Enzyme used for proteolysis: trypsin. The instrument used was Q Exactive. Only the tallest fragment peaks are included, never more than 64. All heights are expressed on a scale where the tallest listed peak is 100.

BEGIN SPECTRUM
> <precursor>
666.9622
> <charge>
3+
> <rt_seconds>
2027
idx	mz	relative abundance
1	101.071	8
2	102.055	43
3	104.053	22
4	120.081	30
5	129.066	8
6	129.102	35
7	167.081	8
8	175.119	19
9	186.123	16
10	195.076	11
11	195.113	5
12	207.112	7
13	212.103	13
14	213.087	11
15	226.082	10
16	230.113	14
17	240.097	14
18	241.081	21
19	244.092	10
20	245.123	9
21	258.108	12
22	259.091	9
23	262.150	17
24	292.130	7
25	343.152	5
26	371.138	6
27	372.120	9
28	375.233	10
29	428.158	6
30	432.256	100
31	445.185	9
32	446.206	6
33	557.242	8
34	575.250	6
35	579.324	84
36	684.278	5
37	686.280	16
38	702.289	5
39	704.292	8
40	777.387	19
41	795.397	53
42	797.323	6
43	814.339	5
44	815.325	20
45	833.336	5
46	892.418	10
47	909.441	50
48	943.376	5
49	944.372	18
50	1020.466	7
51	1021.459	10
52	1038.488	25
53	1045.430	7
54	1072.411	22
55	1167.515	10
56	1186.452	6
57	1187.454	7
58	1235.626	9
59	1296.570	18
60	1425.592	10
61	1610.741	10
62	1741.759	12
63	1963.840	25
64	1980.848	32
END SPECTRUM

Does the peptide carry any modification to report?
Modifications to report: none.

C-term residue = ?
R = arginine.

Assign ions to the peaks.
175.119: y1; 262.150: y2; 375.233: y3; 432.256: y4; 579.324: y5; 795.397: y7; 909.441: y8; 1038.488: y9; 1167.515: y10; 1296.570: y11; 1610.741: y14; 1741.759: y15; 258.108: b2; 245.123: y2-NH3; 777.387: y7-H2O; 892.418: y8-NH3; 1020.466: y9-H2O; 1021.459: y9-NH3; 240.097: b2-H2O; 241.081: b2-NH3; 371.138: b3-H2O; 372.120: b3-NH3; 428.158: b4-H2O; 557.242: b5-NH3; 686.280: b6-NH3; 343.152: b6-H2O++; 814.339: b7-H2O; 815.325: b7-NH3; 943.376: b8-H2O; 944.372: b8-NH3; 1072.411: b9-H2O; 1186.452: b10-H2O; 1187.454: b10-NH3; 101.071: a1; 230.113: a2; 186.123: internal GK; 226.082: internal EN-H2O; 244.092: internal EN; 259.091: internal EE; 292.130: internal SFG; 446.206: internal EMGK; 102.055: imm. E; 104.053: imm. M; 120.081: imm. F

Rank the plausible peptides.
1. QEMGKEEEENESFGLSR, probability 99%

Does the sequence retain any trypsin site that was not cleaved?
missed=1; after K5.

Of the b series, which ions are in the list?
b2.

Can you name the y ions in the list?
y1, y2, y3, y4, y5, y7, y8, y9, y10, y11, y14 and y15.